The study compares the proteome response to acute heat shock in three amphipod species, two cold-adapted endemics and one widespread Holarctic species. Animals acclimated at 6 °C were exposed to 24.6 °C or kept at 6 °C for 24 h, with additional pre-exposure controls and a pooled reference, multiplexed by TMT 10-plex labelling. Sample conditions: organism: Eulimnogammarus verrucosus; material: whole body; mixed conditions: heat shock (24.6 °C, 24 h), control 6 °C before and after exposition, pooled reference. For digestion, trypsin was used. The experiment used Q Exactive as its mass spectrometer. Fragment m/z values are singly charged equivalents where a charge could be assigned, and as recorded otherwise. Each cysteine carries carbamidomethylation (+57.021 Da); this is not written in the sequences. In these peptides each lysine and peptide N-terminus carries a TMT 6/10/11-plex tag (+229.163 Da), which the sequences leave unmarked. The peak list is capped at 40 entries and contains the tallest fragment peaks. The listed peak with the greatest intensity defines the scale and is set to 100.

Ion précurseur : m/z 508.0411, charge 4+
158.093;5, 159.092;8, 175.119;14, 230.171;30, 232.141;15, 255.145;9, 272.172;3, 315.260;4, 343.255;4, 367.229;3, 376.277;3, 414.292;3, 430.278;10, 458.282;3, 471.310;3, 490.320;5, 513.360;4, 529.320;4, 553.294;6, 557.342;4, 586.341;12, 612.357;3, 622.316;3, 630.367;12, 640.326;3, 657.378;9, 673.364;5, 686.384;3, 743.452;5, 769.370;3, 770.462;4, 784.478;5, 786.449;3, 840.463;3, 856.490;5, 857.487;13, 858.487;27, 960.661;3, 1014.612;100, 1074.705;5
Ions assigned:
| m/z | ion |
|---|---|
| 230.171 | tag ion |
| 159.092 | Imm-W |
| 553.294 | b3 |
| 490.320 | y2 |
| 1074.705 | y5 |
| 376.277 | y1 |
| 640.326 | b4 |
| 769.370 | b5 |
| 367.229 | b1 |
| 960.661 | y4 |
| 622.316 | b4-H2O |
Proposed sequence: HGESEWNKLNK [0.90]
Error: -0.4 ppm | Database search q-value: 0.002 | Residues whose order the peaks leave open: G2-E3, K8-L9